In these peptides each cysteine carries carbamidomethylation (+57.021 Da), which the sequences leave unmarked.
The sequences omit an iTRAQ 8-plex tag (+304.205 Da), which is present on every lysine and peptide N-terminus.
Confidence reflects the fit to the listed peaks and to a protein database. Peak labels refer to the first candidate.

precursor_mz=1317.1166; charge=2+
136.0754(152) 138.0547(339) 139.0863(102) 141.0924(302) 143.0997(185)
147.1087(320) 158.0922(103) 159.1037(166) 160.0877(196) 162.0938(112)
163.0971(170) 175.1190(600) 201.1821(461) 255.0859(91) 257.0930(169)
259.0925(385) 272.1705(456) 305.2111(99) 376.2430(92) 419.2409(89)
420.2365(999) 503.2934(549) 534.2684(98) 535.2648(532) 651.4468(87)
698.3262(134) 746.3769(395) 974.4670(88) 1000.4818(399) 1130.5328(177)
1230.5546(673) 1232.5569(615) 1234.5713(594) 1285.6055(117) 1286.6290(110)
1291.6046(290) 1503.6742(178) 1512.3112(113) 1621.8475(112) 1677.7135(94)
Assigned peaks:
mz,ion
175.1190,y1 +R
503.2934,y4 +TIN
746.3769,y6 +QD
1291.6046,y11
1503.6742,y13 +PD
420.2365,b1 +N[Deamidated]
535.2648,b2 +D
698.3262,b3 +Y
1130.5328,b7
158.0922,y1-NH3
136.0754,immonium Y
305.2111,whole tag
Candidates:
- N[Deamidated]DYATM[Oxidation]LPDSTEIDQDTINR, probability 90%
Elemental formula: C102[13C]7H173N28[15N]O44S; Error: +2.6 ppm; Bond coverage: 8 of 19; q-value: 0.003; Organism: Homo sapiens

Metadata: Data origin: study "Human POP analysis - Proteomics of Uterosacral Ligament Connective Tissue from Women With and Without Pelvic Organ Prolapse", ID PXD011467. Organism(s): Homo sapiens. The proteins were cleaved with trypsin. The experiment used Q Exactive as its mass spectrometer.